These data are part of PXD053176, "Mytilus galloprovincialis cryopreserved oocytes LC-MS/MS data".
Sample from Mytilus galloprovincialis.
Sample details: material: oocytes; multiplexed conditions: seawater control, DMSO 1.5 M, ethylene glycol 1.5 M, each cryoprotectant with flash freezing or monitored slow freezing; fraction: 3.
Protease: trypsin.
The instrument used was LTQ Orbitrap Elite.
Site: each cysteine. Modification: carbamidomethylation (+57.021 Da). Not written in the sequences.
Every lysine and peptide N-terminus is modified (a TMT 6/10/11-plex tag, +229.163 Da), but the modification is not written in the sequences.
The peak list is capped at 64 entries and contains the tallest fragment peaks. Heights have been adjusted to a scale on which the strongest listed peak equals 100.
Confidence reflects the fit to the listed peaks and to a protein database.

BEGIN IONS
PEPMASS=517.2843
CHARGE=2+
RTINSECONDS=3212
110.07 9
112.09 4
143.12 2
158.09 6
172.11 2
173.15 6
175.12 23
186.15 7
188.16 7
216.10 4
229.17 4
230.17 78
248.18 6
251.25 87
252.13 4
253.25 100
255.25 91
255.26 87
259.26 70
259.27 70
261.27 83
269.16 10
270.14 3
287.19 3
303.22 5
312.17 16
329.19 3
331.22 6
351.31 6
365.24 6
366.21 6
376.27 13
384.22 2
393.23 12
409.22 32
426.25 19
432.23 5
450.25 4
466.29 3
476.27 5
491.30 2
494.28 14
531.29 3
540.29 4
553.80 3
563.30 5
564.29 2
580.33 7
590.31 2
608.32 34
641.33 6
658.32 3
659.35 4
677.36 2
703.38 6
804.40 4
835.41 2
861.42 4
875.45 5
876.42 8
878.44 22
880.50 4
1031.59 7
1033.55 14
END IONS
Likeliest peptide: YTNPPGR - 98%
Monoisotopic mass: 1032.5555 Da | Intensity explained: 25% | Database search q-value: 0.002 | Neutral mass: 1032.554 Da | Residues whose order the peaks leave open: P5-G6
Peak annotations:
112.09 → imm R-17
158.09 → y1-17
175.12 → y1
230.17 → tag ion
312.17 → y3-17
329.19 → y3
365.24 → a1
393.23 → b1
409.22 → y4-17
426.25 → y4
466.29 → a2
476.27 → b2-18
494.28 → b2
540.29 → y5
580.33 → a3
590.31 → b3-18
608.32 → b3
641.33 → y6